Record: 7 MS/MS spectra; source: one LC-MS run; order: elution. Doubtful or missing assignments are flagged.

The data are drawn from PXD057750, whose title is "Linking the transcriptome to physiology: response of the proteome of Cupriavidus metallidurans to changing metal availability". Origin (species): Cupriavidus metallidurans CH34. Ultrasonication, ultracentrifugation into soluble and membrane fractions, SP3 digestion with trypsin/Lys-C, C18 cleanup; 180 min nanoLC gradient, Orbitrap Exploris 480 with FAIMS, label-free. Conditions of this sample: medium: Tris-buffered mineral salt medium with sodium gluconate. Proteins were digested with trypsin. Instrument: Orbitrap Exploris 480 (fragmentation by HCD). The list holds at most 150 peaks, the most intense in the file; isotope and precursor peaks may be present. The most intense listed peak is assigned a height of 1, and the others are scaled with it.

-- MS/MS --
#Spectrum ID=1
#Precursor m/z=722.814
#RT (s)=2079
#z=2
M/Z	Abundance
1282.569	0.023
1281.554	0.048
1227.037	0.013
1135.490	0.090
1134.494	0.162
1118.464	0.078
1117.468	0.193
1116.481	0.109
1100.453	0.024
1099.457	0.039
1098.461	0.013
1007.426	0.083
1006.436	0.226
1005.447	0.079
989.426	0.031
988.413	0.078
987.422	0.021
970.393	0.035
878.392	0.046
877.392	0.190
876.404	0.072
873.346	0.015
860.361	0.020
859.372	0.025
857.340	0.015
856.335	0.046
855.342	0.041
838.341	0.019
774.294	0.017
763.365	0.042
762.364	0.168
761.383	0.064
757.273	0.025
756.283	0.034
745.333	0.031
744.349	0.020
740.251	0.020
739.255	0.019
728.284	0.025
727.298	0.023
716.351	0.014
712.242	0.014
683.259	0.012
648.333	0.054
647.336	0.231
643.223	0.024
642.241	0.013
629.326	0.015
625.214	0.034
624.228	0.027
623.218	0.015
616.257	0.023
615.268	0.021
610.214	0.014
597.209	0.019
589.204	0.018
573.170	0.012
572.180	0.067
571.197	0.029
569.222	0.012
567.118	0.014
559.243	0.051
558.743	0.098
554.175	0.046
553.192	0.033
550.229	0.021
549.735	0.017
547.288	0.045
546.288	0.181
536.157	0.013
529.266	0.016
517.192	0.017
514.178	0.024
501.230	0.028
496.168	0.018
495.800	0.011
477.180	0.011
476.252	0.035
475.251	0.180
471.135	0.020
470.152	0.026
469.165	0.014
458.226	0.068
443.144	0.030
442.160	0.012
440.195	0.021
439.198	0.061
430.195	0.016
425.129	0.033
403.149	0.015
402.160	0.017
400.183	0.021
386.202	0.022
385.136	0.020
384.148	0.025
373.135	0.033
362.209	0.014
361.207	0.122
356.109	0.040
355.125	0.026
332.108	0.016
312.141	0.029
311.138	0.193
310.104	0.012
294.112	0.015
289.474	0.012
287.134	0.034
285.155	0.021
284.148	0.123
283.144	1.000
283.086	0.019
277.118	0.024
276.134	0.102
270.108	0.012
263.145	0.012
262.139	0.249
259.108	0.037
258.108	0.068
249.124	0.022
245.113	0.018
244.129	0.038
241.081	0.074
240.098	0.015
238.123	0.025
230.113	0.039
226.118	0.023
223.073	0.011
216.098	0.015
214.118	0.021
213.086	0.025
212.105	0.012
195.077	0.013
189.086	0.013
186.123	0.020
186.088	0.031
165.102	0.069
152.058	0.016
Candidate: YFQEDN(deam)TANVDK (confidence 98%)
Theoretical neutral mass: 1443.6154 Da
Measured neutral mass: 1443.613 Da
Fragment matches: 262.139 [y2]; 361.207 [y3]; 475.251 [y4]; 546.288 [y5]; 647.336 [y6]; 762.364 [y7]; 877.392 [y8]; 1006.436 [y9]; 1134.494 [y10]; 1281.554 [y11]; 311.138 [b2]; 439.198 [b3]; 683.259 [b5]; 970.393 [b8]; 244.129 [y2-H2O]; 245.113 [y2-NH3]; 458.226 [y4-NH3]; 529.266 [y5-NH3]; 629.326 [y6-H2O]; 744.349 [y7-H2O]; 745.333 [y7-NH3]; 859.372 [y8-H2O]; 860.361 [y8-NH3]; 430.195 [y8-H2O++]; 988.413 [y9-H2O]; 1116.481 [y10-H2O]; 1117.468 [y10-NH3]; 558.743 [y10-H2O++]; 550.229 [b4-H2O]; 283.144 [a2]; 186.088 [int AN]; 186.123 [int NV-CO]; 214.118 [int NV]; 230.113 [int QE-CO]; 240.098 [int QE-H2O]; 258.108 [int QE]; 276.134 [int FQ]; 285.155 [int ANV]; 287.134 [int TAN]; 332.108 [int DN(deam)T]; 355.125 [int QED-H2O]; 373.135 [int QED]; 386.202 [int TANV]; 400.183 [int ANVD]; 402.160 [int N(deam)TAN]; 403.149 [int DN(deam)TA]; 263.145 [y2 M+1]; 284.148 [a2 M+1]; 312.141 [b2 M+1]; 362.209 [y3 M+1]; 476.252 [y4 M+1]; 547.288 [y5 M+1]; 559.243 [y10-H2O++ M+1]; 763.365 [y7 M+1]; 878.392 [y8 M+1]; 1118.464 [y10-NH3 M+1]; 1135.490 [y10 M+1]

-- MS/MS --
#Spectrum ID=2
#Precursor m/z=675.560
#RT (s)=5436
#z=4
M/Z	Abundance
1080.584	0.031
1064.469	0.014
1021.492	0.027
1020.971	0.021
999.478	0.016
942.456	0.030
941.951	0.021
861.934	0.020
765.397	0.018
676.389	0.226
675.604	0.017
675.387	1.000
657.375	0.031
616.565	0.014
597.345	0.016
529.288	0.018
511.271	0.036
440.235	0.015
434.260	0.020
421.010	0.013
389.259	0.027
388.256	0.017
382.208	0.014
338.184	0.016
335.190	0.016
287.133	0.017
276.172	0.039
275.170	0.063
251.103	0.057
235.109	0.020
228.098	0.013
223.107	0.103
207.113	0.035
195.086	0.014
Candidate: YSYASSGTC(cam)GFGHMLGEQFK(cam)VSTK (confidence 35%)
Measured neutral mass: 2698.211 Da
Fragment matches: 335.190 [y3]; 434.260 [y4]; 861.934 [y15++]; 941.951 [y16++]; 1020.971 [y18++]; 251.103 [b2]; 223.107 [a2]; 942.456 [y16++ M+1]

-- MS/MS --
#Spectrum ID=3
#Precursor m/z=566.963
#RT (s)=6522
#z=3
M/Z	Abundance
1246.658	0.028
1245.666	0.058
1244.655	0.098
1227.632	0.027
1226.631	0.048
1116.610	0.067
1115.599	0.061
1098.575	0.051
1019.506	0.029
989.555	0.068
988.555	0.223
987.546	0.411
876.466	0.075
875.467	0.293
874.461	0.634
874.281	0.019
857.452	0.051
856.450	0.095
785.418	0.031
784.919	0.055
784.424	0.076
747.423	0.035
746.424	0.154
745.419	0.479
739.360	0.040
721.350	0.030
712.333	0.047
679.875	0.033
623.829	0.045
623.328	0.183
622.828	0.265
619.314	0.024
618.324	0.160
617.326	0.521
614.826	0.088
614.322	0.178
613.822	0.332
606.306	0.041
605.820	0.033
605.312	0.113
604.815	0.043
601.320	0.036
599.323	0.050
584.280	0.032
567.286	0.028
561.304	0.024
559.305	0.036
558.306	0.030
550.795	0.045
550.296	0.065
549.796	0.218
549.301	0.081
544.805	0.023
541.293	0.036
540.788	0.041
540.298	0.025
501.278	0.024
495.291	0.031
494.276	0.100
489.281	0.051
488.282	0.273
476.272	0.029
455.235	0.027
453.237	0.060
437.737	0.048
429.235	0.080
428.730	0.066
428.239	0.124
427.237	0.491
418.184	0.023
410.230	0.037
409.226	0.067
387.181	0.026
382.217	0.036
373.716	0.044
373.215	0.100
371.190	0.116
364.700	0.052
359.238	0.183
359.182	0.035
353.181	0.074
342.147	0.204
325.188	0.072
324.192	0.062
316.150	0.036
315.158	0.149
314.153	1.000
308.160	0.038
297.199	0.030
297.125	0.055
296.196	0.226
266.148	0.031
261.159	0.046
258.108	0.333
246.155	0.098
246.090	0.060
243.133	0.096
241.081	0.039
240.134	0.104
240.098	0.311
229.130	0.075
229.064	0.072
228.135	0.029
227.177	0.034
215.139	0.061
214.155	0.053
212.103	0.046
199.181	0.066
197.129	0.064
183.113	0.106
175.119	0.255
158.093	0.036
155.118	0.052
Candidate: unidentified
Measured neutral mass: 1697.867 Da

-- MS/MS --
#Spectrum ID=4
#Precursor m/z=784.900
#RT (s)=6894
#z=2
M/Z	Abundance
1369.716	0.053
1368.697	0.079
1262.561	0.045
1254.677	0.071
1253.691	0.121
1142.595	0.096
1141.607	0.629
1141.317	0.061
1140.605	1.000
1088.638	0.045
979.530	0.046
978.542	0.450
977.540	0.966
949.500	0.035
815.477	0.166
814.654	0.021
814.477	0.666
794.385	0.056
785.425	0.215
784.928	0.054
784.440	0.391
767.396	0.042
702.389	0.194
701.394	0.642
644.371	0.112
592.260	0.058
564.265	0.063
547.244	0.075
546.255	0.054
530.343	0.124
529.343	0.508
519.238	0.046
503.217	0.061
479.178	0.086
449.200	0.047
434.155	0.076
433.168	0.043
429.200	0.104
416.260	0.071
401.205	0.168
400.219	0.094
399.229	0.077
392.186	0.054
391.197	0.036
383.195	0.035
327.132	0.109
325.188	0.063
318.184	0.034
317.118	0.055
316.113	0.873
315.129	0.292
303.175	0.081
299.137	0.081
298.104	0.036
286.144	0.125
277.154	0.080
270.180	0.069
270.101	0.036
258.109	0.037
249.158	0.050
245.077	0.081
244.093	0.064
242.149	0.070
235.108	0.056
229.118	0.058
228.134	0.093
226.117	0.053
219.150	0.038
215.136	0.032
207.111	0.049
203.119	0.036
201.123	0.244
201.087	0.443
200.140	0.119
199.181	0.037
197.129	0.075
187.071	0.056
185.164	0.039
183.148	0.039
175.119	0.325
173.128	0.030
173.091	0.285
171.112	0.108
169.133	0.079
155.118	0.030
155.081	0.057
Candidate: AEN(deam)IYYIGDLIQR (confidence 99%)
Theoretical neutral mass: 1567.7882 Da
Measured neutral mass: 1567.785 Da
Fragment matches: 175.119 [y1]; 303.175 [y2]; 416.260 [y3]; 529.343 [y4]; 644.371 [y5]; 701.394 [y6]; 814.477 [y7]; 977.540 [y8]; 1140.605 [y9]; 1253.691 [y10]; 201.087 [b2]; 316.113 [b3]; 429.200 [b4]; 592.260 [b5]; 298.104 [b3-H2O]; 173.091 [a2]; 401.205 [a4]; 564.265 [a5]; 171.112 [int IG]; 201.123 [int N(deam)I-CO]; 229.118 [int N(deam)I]; 242.149 [int IQ]; 245.077 [int EN(deam)]; 249.158 [int IY-CO]; 277.154 [int IY]; 299.137 [int YY-CO]; 327.132 [int YY]; 449.200 [int YIGD]; 317.118 [b3 M+1]; 530.343 [y4 M+1]; 815.477 [y7 M+1]; 978.542 [y8 M+1]; 1141.607 [y9 M+1]

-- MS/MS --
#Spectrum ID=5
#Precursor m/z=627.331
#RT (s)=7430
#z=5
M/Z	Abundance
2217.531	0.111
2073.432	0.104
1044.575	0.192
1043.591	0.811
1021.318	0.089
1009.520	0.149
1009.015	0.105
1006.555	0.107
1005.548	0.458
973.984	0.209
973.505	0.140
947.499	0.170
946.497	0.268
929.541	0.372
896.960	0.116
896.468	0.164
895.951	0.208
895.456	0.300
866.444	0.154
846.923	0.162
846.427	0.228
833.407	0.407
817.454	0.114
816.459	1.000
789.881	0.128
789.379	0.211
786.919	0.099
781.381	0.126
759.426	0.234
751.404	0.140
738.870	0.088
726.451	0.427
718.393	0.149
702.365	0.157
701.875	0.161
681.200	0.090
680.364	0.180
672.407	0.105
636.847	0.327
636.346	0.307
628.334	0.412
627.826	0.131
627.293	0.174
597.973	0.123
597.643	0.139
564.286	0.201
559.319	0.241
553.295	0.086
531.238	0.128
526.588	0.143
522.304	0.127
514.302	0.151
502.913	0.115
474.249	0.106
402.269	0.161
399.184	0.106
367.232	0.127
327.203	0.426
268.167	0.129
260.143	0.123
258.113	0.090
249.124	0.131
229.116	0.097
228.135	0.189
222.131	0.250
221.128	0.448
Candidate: MKIPVFHDDQHGTAIVVGAAVIN(deam)GMQVVGK (confidence 90%)
Theoretical neutral mass: 3131.6260 Da
Measured neutral mass: 3131.619 Da
Fragment matches: 402.269 [y4]; 718.393 [y7]; 833.407 [y8]; 946.497 [y9]; 260.143 [b2]; 502.913 [b13+++]; 789.379 [b14++]; 526.588 [b14+++]; 564.286 [b15+++]; 895.456 [b16++]; 973.505 [b18++]; 1009.015 [b19++]; 228.135 [int VGA]; 327.203 [int QVV]; 789.881 [b14++ M+1]; 895.951 [b16++ M+1]; 947.499 [y9 M+1]; 1009.520 [b19++ M+1]

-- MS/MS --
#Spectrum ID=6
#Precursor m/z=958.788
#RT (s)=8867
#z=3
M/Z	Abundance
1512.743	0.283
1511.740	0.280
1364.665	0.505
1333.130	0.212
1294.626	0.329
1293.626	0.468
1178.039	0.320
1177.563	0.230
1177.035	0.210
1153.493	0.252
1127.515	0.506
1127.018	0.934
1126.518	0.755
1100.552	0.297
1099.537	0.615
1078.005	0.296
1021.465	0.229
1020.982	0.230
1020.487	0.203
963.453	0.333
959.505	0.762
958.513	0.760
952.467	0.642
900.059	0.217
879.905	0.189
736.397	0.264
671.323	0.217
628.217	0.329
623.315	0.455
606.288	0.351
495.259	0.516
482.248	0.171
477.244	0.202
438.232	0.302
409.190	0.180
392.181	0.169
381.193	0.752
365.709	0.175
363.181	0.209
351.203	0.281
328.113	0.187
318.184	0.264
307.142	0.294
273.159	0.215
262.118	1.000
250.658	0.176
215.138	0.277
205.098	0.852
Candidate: GFGFITPDDGGADLFAH(cam)FSEIQGSGFK (confidence 90%)
Theoretical neutral mass: 2873.3297 Da
Measured neutral mass: 2873.342 Da
Fragment matches: 351.203 [y3]; 438.232 [y4]; 495.259 [y5]; 736.397 [y7]; 952.467 [y9]; 1099.537 [y10]; 1293.626 [y11]; 1364.665 [y12]; 1511.740 [y13]; 1020.487 [y19++]; 1078.005 [y20++]; 1177.035 [y22++]; 205.098 [b2]; 262.118 [b3]; 409.190 [b4]; 623.315 [b6]; 1126.518 [b21++]; 477.244 [y5-H2O]; 606.288 [y6-NH3]; 381.193 [a4]; 215.138 [int IT]; 318.184 [int GFI]; 328.113 [int PDD]; 1020.982 [y19++ M+1]; 1127.018 [b21++ M+1]; 1127.515 [b21++ M+2]; 1294.626 [y11 M+1]; 1512.743 [y13 M+1]

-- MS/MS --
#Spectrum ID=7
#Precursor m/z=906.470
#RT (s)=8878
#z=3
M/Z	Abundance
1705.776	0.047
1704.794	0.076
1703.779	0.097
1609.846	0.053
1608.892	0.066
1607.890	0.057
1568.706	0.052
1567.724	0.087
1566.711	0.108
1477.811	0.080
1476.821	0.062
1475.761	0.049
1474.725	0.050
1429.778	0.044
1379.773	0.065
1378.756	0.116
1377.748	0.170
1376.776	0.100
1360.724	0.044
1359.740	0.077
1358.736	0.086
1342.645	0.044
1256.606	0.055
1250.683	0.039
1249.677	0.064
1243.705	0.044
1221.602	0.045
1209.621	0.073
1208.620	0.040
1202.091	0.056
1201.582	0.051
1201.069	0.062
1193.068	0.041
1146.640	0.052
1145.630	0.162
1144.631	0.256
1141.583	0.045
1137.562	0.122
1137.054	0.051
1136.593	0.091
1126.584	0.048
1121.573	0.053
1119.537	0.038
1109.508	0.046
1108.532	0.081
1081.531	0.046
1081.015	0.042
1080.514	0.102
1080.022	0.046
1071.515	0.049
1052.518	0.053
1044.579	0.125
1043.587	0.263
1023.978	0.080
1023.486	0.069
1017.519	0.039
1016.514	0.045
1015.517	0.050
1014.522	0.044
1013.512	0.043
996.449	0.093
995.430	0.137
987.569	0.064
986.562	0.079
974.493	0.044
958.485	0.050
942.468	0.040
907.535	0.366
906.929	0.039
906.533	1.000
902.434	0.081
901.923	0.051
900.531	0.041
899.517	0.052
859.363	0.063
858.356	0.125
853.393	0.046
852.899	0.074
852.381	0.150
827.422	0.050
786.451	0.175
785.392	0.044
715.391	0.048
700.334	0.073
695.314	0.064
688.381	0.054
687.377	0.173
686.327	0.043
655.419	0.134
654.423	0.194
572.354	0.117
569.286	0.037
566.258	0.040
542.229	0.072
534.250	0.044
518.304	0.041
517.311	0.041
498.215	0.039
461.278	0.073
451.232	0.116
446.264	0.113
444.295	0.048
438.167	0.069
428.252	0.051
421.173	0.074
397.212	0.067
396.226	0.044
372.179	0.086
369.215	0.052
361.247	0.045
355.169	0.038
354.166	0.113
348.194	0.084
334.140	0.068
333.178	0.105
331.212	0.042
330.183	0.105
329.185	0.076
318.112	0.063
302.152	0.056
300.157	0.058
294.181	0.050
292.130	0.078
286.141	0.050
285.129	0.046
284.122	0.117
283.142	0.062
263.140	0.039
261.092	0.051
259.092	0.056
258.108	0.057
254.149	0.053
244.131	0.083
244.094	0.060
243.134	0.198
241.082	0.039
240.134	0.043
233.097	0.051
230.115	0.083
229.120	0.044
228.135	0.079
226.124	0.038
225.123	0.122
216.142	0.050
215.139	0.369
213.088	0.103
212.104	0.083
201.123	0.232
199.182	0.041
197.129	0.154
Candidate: DLN(deam)KLNQWQFADVTGSLVDQLGVR (confidence 45%) / DLNKLN(deam)QWQFADVTGSLVDQLGVR (confidence 40%) / DLNKLNQ(deam)WQFADVTGSLVDQLGVR (confidence 10%)
Measured neutral mass: 2716.388 Da
Fragment matches for the first candidate: 331.212 [y3]; 444.295 [y4]; 572.354 [y5]; 687.377 [y6]; 786.451 [y7]; 899.517 [y8]; 986.562 [y9]; 1043.587 [y10]; 1144.631 [y11]; 1243.705 [y12]; 1358.736 [y13]; 1429.778 [y14]; 715.391 [y14++]; 229.120 [b2]; 827.422 [b7]; 1013.512 [b8]; 1141.583 [b9]; 1474.725 [b12]; 1137.562 [b20++]; 1342.645 [b11-NH3]; 201.123 [a2]; 286.141 [int ADV]; 334.140 [int FAD]; 688.381 [y6 M+1]; 987.569 [y9 M+1]; 1014.522 [b8 M+1]; 1015.517 [b8 M+2]; 1016.514 [b8 M+3]; 1145.630 [y11 M+1]; 1146.640 [y11 M+2]; 1359.740 [y13 M+1]